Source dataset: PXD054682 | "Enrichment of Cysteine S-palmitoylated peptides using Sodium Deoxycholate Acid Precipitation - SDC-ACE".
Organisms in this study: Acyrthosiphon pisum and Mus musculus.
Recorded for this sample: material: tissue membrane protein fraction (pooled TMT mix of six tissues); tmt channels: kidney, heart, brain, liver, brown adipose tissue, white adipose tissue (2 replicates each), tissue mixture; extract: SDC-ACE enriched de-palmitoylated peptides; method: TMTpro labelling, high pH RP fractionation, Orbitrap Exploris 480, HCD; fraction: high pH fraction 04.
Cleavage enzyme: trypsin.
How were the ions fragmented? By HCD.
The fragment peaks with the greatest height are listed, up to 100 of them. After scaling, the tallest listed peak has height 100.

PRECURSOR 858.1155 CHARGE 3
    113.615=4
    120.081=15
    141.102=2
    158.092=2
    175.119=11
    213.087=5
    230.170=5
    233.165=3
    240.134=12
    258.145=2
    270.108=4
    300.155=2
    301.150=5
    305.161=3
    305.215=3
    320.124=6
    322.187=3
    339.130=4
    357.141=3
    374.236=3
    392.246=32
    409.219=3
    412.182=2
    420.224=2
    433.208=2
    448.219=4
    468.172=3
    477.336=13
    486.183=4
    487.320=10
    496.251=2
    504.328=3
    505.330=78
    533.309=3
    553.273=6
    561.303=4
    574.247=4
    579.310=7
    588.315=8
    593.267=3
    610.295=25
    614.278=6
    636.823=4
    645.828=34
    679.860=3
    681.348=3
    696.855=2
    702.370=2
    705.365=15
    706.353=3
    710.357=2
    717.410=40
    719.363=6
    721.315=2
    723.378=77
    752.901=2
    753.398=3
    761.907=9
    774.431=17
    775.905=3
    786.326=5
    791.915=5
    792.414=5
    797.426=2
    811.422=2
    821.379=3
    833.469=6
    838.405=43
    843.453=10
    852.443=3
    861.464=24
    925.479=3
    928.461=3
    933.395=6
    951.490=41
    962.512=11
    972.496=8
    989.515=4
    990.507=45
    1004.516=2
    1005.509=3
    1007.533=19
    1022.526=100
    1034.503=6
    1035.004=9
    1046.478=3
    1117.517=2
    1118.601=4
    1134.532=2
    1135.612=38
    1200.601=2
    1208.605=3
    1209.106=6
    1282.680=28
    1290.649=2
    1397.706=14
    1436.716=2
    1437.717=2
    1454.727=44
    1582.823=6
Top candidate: SIPDGSEK[+304.2071]GDFIALDLGGSSFR
Confidence: near certain
Mods: a TMTpro tag on K8
Chemical formula: C107[13C]7H179N27[15N]2O38
Monoisotopic mass: 2571.3141 Da
Backbone bonds with an ion: 14 of 21
Protein: Hexokinase-1 (Hk1, P17710)
Residues: 126-147
Order not shown by the fragments: S1-K8
Assignments:
y1 175.12
y2 322.19
y3 409.22
y4 496.25
y5 553.27
y6 610.30
y7 723.38
y8 838.41
y9 951.49
y10 1022.53
y11 1135.61
y12 1282.68
y13 1397.71
y14 1454.73
b8 1118.60
b9²⁺ 588.32
b10 1290.65
b10²⁺ 645.83
b11 1437.72
b11²⁺ 719.36
b12²⁺ 775.91
b13²⁺ 811.42
b15²⁺ 925.48
y1-NH3 158.09
y2-NH3 305.16
y6-NH3 593.27
y7-H2O 705.37
y7-NH3 706.35
y8-NH3 821.38
y10-H2O 1004.52
y10-NH3 1005.51
y14-H2O 1436.72
b9-H2O²⁺ 579.31
b10-H2O²⁺ 636.82
b11-H2O²⁺ 710.36
p-NH3³⁺ 852.44
internal-PD 213.09
internal-PDG 270.11
internal-ALD 300.16
internal-GDF 320.12
internal-PDGS 357.14
internal-GDFI 433.21
internal-PDGSE 486.18
F immonium 120.08
tag ion 305.22